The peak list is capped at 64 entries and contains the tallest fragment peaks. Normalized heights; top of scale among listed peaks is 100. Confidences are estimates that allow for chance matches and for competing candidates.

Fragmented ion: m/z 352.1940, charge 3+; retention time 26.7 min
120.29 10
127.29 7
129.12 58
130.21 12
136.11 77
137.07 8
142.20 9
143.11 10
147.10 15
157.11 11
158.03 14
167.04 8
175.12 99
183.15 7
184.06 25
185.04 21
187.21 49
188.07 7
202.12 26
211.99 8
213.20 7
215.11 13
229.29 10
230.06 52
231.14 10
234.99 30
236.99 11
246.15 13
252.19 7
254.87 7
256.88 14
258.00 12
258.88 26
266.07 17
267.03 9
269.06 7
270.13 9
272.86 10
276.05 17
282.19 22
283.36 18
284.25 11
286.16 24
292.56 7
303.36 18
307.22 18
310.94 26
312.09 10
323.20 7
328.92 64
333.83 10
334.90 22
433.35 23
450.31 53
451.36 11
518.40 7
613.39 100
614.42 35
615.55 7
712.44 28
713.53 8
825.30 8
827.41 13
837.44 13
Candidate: INDVYFKR [high]
Mods: none | Elemental formula: C49H75N13O13 | Monoisotopic mass: 1053.5607 Da | Mass error: -0.5 ppm | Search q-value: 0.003 | Neutral mass: 1053.560 Da
Labelled peaks:
136.11,imm(Y)
157.11,y(1)-18
175.12,y(1)
303.36,b(5)(2+) or y(2)
307.22,y(4)(2+)
450.31,y(3)
451.36,y(3) iso1
613.39,y(4)
614.42,y(4) iso1
712.44,y(5)
713.53,y(5) iso1
827.41,y(6)

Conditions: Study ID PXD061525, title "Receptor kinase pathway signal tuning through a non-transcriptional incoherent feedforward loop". Taxonomy: Arabidopsis thaliana. The sample: treatment: CLE45 peptide; material: seedlings; dose: 20 nM; time: 2 h treatment; extract: anti-GFP immunoprecipitate, MAKR5 gel band 60-100 kDa. Peptides were produced with trypsin as the protease. Acquisition instrument: Orbitrap Fusion. Fragments were measured at unit resolution, so match them within 0.5 m/z.